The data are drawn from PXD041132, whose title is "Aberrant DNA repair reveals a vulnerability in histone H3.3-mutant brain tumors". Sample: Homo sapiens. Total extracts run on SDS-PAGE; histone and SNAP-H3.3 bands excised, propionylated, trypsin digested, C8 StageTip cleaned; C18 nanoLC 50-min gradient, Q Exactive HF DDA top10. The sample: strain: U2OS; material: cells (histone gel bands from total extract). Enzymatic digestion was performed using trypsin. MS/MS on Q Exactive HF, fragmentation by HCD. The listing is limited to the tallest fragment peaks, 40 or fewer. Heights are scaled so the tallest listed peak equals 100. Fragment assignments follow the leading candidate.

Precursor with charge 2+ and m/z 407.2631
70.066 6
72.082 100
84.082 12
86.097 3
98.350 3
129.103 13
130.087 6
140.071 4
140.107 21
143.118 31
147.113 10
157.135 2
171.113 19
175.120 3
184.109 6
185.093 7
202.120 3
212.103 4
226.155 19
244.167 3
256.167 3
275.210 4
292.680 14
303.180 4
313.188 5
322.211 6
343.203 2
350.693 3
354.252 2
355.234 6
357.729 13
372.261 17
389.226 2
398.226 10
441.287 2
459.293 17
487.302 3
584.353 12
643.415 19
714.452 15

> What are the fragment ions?
Imm-P 70.066
Imm-V 72.082
Imm-K-NH3 84.082
y1-H2O 129.103
y1-NH3 130.087
a2 143.118
y1 147.113
b2 171.113
internal-SP 185.093
internal-PK 226.155
internal-AK[Propionyl] 256.167
y2 275.210
internal-SPK 313.188
y5^2 322.211
y3-H2O 354.252
b3 355.234
y6^2 357.729
y3 372.261
y4-H2O 441.287
y4 459.293
y5 643.415
y6 714.452

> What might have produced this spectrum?
1) VAK[Propionyl]SPKK	fairly high